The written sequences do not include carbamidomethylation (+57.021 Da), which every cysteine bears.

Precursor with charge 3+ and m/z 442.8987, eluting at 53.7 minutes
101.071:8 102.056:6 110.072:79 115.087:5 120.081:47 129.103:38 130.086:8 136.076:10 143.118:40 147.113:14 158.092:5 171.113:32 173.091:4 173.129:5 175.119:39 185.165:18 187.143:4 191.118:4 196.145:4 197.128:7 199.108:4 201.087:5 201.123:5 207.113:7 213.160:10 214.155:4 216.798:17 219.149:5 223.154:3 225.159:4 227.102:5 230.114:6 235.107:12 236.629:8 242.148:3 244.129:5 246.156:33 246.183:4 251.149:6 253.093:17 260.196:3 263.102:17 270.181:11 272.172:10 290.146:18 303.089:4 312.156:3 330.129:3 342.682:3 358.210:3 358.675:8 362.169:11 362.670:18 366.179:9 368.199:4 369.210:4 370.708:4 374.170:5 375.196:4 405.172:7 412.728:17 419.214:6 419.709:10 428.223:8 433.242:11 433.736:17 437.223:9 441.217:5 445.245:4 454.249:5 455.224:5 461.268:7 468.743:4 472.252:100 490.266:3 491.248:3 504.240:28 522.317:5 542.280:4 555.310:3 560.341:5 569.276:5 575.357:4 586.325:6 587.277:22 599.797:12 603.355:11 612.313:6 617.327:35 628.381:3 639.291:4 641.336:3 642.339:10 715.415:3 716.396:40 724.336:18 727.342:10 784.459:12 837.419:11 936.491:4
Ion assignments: y1 +R at 175.119, y2 +A at 246.156, y3 +E at 375.196, y4 +P at 472.252, y4++ at 236.629, y5 +D at 587.277, y6 +H at 724.336, y6++ at 362.670, y7 +L at 837.419, y7++ at 419.214, y8 +V at 936.491, y8++ at 468.743, y9++ +F at 542.280, y10++ +D at 599.797, b2 +KD at 244.129, b4 +FV at 490.266, b5 +L at 603.355, b6++ +H at 370.708, b7++ +D at 428.223, y1-NH3 at 158.092, y4-NH3 at 455.224, y5-H2O at 569.276, b2-NH3 at 227.102, b3-NH3 at 374.170, b5-NH3 at 586.325, b7-NH3++ at 419.709, a5 at 575.357, precursor-NH3+++ at 437.223, internal-EA-CO at 173.091, internal-VL-CO at 185.165, internal-EA at 201.087, internal-VL at 213.160, internal-LH-CO at 223.154, internal-DF-CO at 235.107, internal-LH at 251.149, internal-HD at 253.093, internal-DF at 263.102, internal-DFV at 362.169, internal-LHD at 366.179, E immonium at 102.056, H immonium at 110.072, F immonium at 120.081
Proposed peptide: KDFVLHDPEAR
Est. probability: 99%
Mods: none
Chemical formula: C59H91N17O18
Explained intensity: 53%
Protein's organism: Homo sapiens
Neutral mass: 1325.674 Da
Stretches of unproven order: none

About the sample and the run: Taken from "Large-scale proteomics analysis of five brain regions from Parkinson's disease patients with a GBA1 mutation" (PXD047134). Biological source: Homo sapiens. Recorded for this sample: material: brain tissue; clinical group: idiopathic Parkinson's disease. Proteins were subjected to digestion with trypsin. Tandem mass spectra were obtained on Q Exactive HF by means of HCD fragmentation.